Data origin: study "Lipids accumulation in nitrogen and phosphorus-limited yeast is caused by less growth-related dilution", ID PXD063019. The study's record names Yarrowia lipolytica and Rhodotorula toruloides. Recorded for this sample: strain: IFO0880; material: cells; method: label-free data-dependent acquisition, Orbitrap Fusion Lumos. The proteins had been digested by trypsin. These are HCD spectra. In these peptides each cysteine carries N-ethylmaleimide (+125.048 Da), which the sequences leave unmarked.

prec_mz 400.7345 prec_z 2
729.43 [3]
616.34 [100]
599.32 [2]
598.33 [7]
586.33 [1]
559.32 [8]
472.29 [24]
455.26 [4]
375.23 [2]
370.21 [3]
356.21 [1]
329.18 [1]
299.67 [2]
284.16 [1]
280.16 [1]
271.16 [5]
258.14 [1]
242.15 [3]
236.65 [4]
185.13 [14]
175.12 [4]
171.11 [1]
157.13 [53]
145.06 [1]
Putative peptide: ALGSPSIR
Est. probability: 0.50
Other candidates: ALGSPSLR (0.50)
The I/L forms fit the peaks equally well.
Identified fragments (top candidate):
  175.12 y_1
  375.23 y_3
  472.29 y_4
  236.65 y_4++
  559.32 y_5
  280.16 y_5++
  616.34 y_6
  729.43 y_7
  185.13 b_2
  242.15 b_3
  329.18 b_4
  455.26 y_4-NH3
  271.16 y_5-H2O++
  598.33 y_6-H2O
  599.32 y_6-NH3
  299.67 y_6-H2O++
  356.21 y_7-H2O++
  157.13 a_2
  145.06 int(GS)
  171.11 int(LG)
  258.14 int(LGS)